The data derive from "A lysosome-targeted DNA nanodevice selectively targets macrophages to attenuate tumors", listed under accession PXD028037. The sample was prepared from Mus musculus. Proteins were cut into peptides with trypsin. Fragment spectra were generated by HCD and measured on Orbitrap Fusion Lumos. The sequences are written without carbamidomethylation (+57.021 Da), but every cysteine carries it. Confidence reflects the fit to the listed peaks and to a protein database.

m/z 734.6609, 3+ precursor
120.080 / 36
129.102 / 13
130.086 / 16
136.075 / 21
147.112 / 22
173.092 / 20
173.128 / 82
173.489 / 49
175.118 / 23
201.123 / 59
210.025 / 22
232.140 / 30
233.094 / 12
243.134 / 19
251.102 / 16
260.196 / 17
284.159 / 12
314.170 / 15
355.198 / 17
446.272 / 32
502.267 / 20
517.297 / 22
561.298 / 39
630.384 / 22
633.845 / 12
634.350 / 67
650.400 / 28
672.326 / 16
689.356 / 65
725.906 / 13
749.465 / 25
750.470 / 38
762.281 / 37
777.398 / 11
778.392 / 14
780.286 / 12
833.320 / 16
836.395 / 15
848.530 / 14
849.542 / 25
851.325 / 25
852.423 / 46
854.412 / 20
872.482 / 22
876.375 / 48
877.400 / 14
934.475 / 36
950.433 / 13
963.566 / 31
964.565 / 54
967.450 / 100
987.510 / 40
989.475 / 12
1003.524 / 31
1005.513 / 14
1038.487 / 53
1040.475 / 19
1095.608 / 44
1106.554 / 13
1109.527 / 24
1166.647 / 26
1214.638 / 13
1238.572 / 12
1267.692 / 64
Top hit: EMEENFALEAANYEDTIGR - very strong
Modifications: none
Chemical formula: C93H140N24O36S
Monoisotopic mass: 2200.9583 Da
Share of listed intensity explained: 28%
Backbone bonds with an ion: 10 of 18
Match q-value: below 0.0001
Source protein: Vimentin (Vim, Q3TFD9)
Location: 346-364
Species: Mus musculus
Precursor neutral mass: 2200.961 Da
Peak labels: y8 967.450, y9 1038.487, y5 561.298, b6-18 762.281, imm(F) 120.080, y4 446.272, y2 232.140, b7 851.325, y10 1109.527, y1 175.118, imm(Y) 136.075, b7-18 833.320, y6-18 672.326, ALE internal 314.170, y8-17 950.433, a2 233.094, b6 780.286, y11 1238.572
Probable co-eluting peptide: APQETYADIGGLDNQIQEIK [z=3] - y1 147.112, y2 260.196, y4 517.297, y5 630.384, y7 872.482, b8 876.375, y8 987.510, y11 1214.638